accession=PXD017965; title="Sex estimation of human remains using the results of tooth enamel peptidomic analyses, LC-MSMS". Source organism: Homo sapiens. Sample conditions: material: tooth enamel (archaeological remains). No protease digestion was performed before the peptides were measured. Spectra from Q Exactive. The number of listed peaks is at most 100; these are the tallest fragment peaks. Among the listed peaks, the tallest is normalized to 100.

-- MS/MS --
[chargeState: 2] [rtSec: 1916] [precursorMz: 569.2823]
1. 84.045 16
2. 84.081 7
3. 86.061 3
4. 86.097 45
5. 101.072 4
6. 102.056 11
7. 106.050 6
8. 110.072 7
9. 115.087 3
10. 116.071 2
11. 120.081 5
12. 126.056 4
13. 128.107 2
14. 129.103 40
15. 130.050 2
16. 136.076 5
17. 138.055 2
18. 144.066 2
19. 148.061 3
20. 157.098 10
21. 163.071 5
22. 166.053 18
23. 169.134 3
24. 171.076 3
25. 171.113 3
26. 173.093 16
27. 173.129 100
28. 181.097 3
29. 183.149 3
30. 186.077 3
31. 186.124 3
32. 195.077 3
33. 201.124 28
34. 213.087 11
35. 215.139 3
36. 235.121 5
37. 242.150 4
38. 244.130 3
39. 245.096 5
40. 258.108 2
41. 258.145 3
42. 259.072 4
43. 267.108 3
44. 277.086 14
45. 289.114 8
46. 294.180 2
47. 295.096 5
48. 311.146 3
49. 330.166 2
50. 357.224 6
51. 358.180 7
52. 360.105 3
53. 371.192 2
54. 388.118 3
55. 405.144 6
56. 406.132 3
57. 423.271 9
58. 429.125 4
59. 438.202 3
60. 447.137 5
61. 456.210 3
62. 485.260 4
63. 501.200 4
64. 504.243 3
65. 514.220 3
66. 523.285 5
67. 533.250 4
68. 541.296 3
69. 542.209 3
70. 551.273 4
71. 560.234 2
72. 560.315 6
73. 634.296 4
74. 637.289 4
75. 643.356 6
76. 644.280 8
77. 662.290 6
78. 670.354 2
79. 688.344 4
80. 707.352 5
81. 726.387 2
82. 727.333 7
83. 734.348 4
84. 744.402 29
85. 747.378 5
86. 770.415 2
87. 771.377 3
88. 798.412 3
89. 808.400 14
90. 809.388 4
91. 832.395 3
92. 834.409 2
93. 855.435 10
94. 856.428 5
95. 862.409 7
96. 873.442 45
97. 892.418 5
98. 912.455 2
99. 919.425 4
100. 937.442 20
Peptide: SLETM[Oxidation]RQLGS
P(correct): 0.99
Mods: oxidation on M5 | Calculated mass: 1136.5496 Da | Precursor error: +0.4 ppm | Share of listed intensity explained: 50% | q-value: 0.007 | Taxon: Homo sapiens
Marked peaks:
- 84.045: imm. E-H2O
- 86.097: imm. L/I
- 101.072: imm. Q
- 102.056: imm. E
- 106.050: y1
- 163.071: y2
- 173.129: a2
- 201.124: b2
- 258.145: y3-H2O
- 330.166: b3
- 533.250: int TM[Oxidation]RQ
- 560.234: b5-H2O
- 560.315: y5
- 643.356: y6-CH4SO
- 670.354: b6-CH4SO
- 707.352: y6
- 734.348: b6
- 744.402: y7-CH4SO
- 798.412: b7-CH4SO
- 808.400: y7
- 834.409: a7
- 862.409: b7
- 873.442: y8-CH4SO
- 919.425: y8-H2O
- 937.442: y8